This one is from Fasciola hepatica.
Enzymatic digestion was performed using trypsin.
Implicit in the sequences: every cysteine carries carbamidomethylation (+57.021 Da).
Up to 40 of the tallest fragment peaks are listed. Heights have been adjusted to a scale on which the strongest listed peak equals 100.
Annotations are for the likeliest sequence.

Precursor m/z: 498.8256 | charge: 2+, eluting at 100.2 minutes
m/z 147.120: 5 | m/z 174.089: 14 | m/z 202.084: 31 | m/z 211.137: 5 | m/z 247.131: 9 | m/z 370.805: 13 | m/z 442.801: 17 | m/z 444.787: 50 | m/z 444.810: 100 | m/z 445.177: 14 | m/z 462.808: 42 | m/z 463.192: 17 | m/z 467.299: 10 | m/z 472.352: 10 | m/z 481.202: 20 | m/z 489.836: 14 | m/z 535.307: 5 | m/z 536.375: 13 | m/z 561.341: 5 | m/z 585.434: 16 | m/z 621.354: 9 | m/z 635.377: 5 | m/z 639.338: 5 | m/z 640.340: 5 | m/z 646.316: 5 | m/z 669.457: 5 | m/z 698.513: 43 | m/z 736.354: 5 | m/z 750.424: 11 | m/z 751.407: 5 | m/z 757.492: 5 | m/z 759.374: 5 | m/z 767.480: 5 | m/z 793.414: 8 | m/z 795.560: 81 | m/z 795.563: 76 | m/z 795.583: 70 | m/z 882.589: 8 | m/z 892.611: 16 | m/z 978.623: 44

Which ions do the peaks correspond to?
y4 at 472.35, y5 +L at 585.43, y6 +L at 698.51, y7 +P at 795.56, y8 +S at 882.59, b2 +NS at 202.08, b6-NH3 at 621.35, a2 at 174.09

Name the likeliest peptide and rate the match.
NSPLLIVIK
Probability correct: 99%